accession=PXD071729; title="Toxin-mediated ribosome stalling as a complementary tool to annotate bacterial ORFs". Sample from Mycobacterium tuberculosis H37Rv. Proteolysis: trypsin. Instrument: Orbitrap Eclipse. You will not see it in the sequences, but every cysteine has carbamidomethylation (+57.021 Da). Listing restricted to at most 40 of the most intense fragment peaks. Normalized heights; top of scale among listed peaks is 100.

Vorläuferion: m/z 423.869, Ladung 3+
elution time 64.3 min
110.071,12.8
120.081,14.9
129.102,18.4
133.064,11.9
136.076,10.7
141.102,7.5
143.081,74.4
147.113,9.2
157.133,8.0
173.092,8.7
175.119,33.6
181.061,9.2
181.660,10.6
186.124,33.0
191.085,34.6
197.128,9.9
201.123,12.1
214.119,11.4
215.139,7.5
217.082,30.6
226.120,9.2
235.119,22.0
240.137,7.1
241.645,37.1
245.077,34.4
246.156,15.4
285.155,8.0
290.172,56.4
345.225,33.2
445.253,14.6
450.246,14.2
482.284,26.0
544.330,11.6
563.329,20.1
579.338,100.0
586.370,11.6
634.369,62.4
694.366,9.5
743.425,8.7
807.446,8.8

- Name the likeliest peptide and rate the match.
  SMDELDPHVAR
Certainty: very strong

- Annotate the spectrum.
  110.071 -> imm(H), 175.119 -> y1, 191.085 -> a2, 217.082 -> int DE-CO, 235.119 -> int PH, 241.645 -> y4^2, 245.077 -> int DE, 246.156 -> y2, 290.172 -> y5^2, 345.225 -> y3, 482.284 -> y4, 579.338 -> y5, 694.366 -> y6, 807.446 -> y7